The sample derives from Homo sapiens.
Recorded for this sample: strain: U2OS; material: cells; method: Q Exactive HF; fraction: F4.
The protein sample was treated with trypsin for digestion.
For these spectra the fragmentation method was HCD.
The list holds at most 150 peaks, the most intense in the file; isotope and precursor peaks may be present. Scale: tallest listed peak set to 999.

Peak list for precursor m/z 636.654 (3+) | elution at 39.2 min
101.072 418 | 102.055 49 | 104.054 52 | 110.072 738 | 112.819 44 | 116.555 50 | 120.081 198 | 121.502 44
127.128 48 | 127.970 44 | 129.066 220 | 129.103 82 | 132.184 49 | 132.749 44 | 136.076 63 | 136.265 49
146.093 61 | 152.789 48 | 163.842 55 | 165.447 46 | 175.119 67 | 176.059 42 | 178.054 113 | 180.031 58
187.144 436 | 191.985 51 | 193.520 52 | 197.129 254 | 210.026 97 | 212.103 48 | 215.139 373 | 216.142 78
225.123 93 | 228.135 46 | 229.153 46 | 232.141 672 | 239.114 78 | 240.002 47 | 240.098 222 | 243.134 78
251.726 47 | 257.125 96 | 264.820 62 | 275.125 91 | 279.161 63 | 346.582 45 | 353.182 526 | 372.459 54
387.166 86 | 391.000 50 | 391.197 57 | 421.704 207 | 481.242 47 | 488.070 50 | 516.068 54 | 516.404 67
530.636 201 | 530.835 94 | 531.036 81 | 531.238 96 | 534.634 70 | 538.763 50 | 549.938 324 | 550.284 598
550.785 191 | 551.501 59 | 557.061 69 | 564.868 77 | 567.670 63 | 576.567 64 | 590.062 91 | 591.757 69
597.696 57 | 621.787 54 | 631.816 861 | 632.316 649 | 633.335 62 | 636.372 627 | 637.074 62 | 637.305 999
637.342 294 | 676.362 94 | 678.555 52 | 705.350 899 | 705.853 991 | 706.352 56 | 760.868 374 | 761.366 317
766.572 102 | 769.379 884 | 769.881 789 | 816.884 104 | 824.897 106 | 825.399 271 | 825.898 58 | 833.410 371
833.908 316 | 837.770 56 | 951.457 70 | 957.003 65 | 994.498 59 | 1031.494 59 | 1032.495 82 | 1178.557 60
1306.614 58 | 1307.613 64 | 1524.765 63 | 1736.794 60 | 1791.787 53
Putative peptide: ELQQFYNSQGRLPDGR [0.99]
Molecular formula: C82H126N26O27; Share of listed intensity explained: 53%; Protein match: Interferon regulatory factor 8 (IRF8, Q02556); Taxon: Homo sapiens; Neutral mass: 1906.940 Da
Fragment ions: 705.85 (y12^2+ M+1) | 705.35 (y12^2+) | 769.38 (y13^2+) | 631.82 (y11^2+) | 769.88 (y13^2+ M+1) | 232.14 (y2) | 632.32 (y11^2+ M+1) | 550.28 (y10^2+) | 353.18 (b3-H2O) | 101.07 (imm Q) | 760.87 (y13-NH3^2+) | 215.14 (a2) | 833.41 (y14^2+) | 761.37 (y13-NH3^2+ M+1) | 833.91 (y14^2+ M+1) | 120.08 (imm F) | 550.79 (y10^2+ M+1) | 824.90 (y14-NH3^2+) | 257.13 (int. QQ) | 225.12 (b2-H2O) | 216.14 (a2 M+1) | 243.13 (b2) | 175.12 (y1) | 136.08 (imm Y) | 706.35 (y12^2+ M+2) | 102.06 (a1) | 481.24 (b4-H2O)